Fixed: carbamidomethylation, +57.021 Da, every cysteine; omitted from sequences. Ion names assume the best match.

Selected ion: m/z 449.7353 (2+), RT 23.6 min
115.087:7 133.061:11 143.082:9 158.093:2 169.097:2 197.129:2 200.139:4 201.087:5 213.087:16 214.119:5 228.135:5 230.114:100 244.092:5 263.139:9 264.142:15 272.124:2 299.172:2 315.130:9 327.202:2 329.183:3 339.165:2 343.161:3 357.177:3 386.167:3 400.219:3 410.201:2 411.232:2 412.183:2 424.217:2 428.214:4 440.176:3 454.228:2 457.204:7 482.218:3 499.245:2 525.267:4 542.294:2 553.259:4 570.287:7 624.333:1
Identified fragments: 115.087 -> a2; 133.061 -> y1; 143.082 -> b2; 197.129 -> internal-VP; 200.139 -> internal-NI-CO; 201.087 -> internal-AE; 213.087 -> y2-NH3; 214.119 -> b3; 228.135 -> internal-NI; 230.114 -> y2; 244.092 -> internal-EN; 272.124 -> internal-AAE; 315.130 -> internal-AEN; 327.202 -> internal-NIV; 329.183 -> y3; 339.165 -> internal-ENI-H2O; 343.161 -> b4; 357.177 -> internal-ENI; 386.167 -> internal-AAEN; 428.214 -> internal-AENI; 440.176 -> b5-NH3; 457.204 -> b5; 542.294 -> a6; 553.259 -> b6-NH3; 570.287 -> b6
Likeliest peptide: AAAENIVPN
Match confidence: high
Elemental formula: C38H63N11O14; Monoisotopic mass: 897.4556 Da; Bond coverage: 7 of 8; Observed mass: 897.456 Da; Order not fixed by the main ion series: none

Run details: Proteins were proteolysed with trypsin. The instrument in this experiment was Q Exactive HF; ions were fragmented by HCD.